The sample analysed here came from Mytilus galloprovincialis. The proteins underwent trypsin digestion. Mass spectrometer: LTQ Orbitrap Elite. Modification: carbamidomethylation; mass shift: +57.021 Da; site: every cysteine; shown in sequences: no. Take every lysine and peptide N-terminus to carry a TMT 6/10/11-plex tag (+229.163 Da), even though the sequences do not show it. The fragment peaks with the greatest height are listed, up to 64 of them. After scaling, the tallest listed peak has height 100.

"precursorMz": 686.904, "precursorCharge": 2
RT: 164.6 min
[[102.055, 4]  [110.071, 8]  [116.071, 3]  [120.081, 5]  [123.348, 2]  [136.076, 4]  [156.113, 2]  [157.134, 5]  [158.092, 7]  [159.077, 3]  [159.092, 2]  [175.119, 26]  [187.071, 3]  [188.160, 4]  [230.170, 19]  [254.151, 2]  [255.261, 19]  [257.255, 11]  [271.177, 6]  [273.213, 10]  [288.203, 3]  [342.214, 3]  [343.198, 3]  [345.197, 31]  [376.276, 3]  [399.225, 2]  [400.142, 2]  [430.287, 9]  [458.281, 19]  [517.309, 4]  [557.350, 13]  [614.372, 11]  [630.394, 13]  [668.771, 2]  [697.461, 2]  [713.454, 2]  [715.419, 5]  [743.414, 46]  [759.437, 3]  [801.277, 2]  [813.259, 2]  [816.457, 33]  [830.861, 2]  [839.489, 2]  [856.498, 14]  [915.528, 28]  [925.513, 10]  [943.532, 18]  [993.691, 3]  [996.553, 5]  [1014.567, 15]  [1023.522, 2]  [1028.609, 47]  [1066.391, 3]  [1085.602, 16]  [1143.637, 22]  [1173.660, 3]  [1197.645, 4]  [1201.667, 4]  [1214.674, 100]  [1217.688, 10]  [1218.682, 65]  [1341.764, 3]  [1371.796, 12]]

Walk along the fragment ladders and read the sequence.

The neutral mass calculated from the precursor m/z 686.904 and charge 2+ is 1371.793 Da.

y ions: C-terminus first, starting mass water plus a proton (19.018):
y1 175.119: +156.101 = R
y2 288.203: +113.084 = L/I
y? 517.309: +229.106 = maybe Q + T; order not shown
y? 630.394: +113.085 = L/I
y? 759.437: +129.043 = E
y? 816.457: +57.020 = G
y? 915.528: +99.071 = V
y? 1028.609: +113.081 = L/I
What remains between the final y ion and the whole peptide (MH+)? 344.19 = D with the terminal +229.16

b ions in order from the N-terminus, measured from a proton (1.007):
b1 345.197: +344.190 = D with the terminal +229.16
b2 458.281: +113.084 = L/I
b3 557.350: +99.069 = V
b4 614.372: +57.022 = G
b5 743.414: +129.042 = E
b6 856.498: +113.084 = L/I
b7 943.532: +87.034 = S
b8 1014.567: +71.035 = A
b9 1085.602: +71.035 = A
Interval from the last b ion to the full peptide (MH+ less H2O): 269.19 = maybe L/I + R; order not shown

The matched peptide reads DLVGELSAAIR and has a calculated mass of 1371.792 Da. The ladders do not distinguish L from I.

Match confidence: confident
Labelled peaks:
1028.609  y10
743.414  b5
816.457  y8
345.197  b1
915.528  y9
175.119  y1
458.281  b2
230.170  whole tag
943.532  b7
1085.602  b9
1014.567  b8
856.498  b6
557.350  b3
630.394  y6
614.372  b4
925.513  b7-H2O
430.287  a2
158.092  y1-NH3
271.177  y2-NH3
715.419  a5
996.553  b8-H2O
517.309  y5
102.055  immonium E
343.198  int LSAA
159.077  int SA
759.437  y7
288.203  y2
187.071  int GE
342.214  y3-NH3
399.225  int LVGE